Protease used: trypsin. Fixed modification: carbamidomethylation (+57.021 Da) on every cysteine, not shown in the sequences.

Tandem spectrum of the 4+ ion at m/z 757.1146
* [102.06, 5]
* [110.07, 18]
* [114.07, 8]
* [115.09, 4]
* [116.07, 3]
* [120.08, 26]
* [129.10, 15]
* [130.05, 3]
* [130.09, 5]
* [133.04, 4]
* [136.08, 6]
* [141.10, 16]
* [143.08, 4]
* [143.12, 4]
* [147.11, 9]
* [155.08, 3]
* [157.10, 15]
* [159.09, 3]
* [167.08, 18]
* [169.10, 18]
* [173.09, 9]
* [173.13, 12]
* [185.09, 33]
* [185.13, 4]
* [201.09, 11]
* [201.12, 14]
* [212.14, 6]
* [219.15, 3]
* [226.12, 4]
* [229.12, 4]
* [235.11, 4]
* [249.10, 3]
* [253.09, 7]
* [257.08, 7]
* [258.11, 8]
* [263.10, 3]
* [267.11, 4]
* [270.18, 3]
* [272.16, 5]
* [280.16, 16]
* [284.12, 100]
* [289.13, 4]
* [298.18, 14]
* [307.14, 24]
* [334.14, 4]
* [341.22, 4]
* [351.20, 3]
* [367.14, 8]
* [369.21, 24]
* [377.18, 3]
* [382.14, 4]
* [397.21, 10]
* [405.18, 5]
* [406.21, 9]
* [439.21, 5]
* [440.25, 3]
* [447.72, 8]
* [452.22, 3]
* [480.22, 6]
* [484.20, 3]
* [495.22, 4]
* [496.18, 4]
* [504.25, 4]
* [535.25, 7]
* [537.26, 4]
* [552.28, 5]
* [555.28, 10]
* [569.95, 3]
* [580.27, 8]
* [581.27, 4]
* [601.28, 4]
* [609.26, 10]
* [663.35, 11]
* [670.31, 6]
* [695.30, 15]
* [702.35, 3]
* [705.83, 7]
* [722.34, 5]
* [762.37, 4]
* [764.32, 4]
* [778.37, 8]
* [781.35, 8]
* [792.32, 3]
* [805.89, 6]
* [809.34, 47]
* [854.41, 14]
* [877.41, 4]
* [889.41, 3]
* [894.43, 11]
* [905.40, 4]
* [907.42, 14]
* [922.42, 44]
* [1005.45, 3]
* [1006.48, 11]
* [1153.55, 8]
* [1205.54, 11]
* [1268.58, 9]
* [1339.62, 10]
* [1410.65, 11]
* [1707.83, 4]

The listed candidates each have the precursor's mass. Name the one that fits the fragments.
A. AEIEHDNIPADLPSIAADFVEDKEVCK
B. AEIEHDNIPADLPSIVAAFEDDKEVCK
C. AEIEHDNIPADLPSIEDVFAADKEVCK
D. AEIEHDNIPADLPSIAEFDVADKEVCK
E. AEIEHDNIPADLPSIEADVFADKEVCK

A.

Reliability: 99%
Assigned peaks: {"102.06": "imm(E)", "110.07": "imm(H)", "115.09": "int AA-CO", "120.08": "imm(F)", "129.10": "y1-H2O+", "130.09": "y1-NH3+", "133.04": "imm(C(cam))", "141.10": "int PA-CO", "143.08": "int AA", "147.11": "y1+", "157.10": "int PS-CO", "167.08": "int PS-H2O", "169.10": "int PA", "173.09": "a2+", "173.13": "int SI-CO", "185.09": "int PS", "185.13": "int IA", "201.09": "b2+", "201.12": "int SI", "229.12": "int DL", "235.11": "int DF-CO", "249.10": "int EH-H2O", "253.09": "int HD", "258.11": "int AAD", "263.10": "int DF", "267.11": "int EH", "272.16": "int SIA", "280.16": "int LPS-H2O", "284.12": "int PAD", "289.13": "y2-H2O+", "298.18": "int LPS", "307.14": "y2+", "334.14": "int ADF", "367.14": "int HDN", "369.21": "int PSIA", "382.14": "int EHD", "397.21": "int IPAD", "405.18": "b7++", "406.21": "y3+", "440.25": "int PSIAA", "480.22": "int HDNI", "495.22": "int IEHD", "496.18": "int EHDN", "535.25": "y4+", "552.28": "a5+", "555.28": "int PSIAAD", "569.95": "y15+++", "580.27": "b5+", "663.35": "y5+", "670.31": "y11++", "695.30": "b6+", "705.83": "y12++", "762.37": "y13++", "778.37": "y6+", "781.35": "a7+", "792.32": "b7-NH3+", "805.89": "y14++", "809.34": "b7+", "854.41": "y15++", "889.41": "y7-H2O+", "894.43": "a8+", "905.40": "b8-NH3+", "907.42": "y7+", "922.42": "b8+", "1006.48": "y8+", "1153.55": "y9+", "1205.54": "b11+", "1268.58": "y10+", "1339.62": "y11+", "1410.65": "y12+", "1707.83": "y15+"}